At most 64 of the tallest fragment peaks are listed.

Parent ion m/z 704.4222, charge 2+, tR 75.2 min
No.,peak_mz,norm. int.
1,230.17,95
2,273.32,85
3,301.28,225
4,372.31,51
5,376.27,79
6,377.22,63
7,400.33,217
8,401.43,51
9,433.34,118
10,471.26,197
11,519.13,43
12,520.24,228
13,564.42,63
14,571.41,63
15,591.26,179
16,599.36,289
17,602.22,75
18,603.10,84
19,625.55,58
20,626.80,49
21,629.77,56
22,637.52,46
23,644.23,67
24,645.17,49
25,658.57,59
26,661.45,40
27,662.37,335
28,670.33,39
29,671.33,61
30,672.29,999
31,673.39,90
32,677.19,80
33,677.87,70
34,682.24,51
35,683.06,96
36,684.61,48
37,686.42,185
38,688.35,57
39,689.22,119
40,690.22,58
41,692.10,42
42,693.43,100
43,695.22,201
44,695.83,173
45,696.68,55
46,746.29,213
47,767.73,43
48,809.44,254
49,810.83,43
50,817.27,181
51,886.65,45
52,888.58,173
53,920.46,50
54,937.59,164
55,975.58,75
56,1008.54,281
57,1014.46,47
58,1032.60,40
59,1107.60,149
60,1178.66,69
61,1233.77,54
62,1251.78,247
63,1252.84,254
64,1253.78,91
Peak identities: a1 (273.32), b1 (301.28), a2 (372.31), y1 (376.27), b2 (400.33), b2 13C (401.43), y2 (433.34), b3 (471.26), y3 (520.24), a4 (571.41), y4 (591.26), b4 (599.36), y5-H2O (644.23), y5 (662.37), prec-H2O²⁺ (695.22), b5 (746.29), y6 (809.44), b6 (817.27), b7 (888.58), y7-NH3 (920.46), y7 (937.59), b8 (975.58), y8 (1008.54), b9-H2O (1014.46), b9 (1032.60), y9 (1107.60)
Proposed peptide: [TMT6plex]-AVAQFAASGK[TMT6plex]
Probability correct: 0.99
PTMs: a TMT 6/10/11-plex tag on the N-terminus and a TMT 6/10/11-plex tag on K10; Error: +0.8 ppm; Matched intensity: 50%; Backbone bonds with an ion: 9 of 9; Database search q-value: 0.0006; Neutral mass: 1406.830 Da; Termini: one end was not made by the enzyme; Residues the ladder does not order: none

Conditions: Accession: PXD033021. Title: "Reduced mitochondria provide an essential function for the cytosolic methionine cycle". Species sampled: Paratrimastix pyriformis. The sample: material: cells; tmt channels: differential centrifugation subcellular fractions (LOPIT). Digestion: trypsin. Fragment spectra were generated by CID and measured on Orbitrap Fusion. Fragments were measured at unit resolution, so match them within 0.5 m/z.